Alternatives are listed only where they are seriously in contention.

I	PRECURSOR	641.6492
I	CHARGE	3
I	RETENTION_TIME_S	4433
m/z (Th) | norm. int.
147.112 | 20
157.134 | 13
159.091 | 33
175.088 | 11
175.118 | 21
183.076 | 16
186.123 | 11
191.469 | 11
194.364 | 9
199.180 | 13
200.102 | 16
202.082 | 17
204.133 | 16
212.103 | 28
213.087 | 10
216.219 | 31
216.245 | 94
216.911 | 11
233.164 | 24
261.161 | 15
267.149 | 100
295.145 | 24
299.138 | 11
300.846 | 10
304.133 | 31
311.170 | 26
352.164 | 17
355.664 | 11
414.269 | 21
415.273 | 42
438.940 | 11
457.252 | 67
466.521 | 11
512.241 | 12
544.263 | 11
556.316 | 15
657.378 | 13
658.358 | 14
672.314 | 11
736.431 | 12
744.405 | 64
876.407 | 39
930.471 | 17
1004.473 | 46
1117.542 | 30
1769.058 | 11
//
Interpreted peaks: {"y1 +R": 175.118, "y4 +MHT": 544.263, "y5 +Q": 672.314, "y7 +GF": 876.407, "y8 +Q": 1004.473, "y9 +L": 1117.542, "b2 +FF": 295.145, "a2": 267.149, "internal-PNV": 311.170}
Rank 1: FFNSPNVLQGFQMHTR 90%
Error: +0.0 ppm; From protein: MAP kinase-activating death domain protein (MADD, A0AAA9S059); Location: 496-511; Taxon: Bos taurus; Precursor neutral mass: 1921.926 Da; Residues whose order the peaks leave open: N3-V7, G10-F11, M13-T15
Likely interfering peptide: GFFWSTVPGAGR, 2+, precursor 641.32. Ions: b3 352.164, y5 457.252, y6 556.316, y9 930.471

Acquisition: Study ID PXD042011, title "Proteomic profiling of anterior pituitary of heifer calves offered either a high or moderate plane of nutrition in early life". Taxon: Bos taurus. Experimental condition: material: anterior pituitary; time: 21 weeks of age. Enzyme used for proteolysis: trypsin. Instrument: Q Exactive HF; fragmentation: HCD.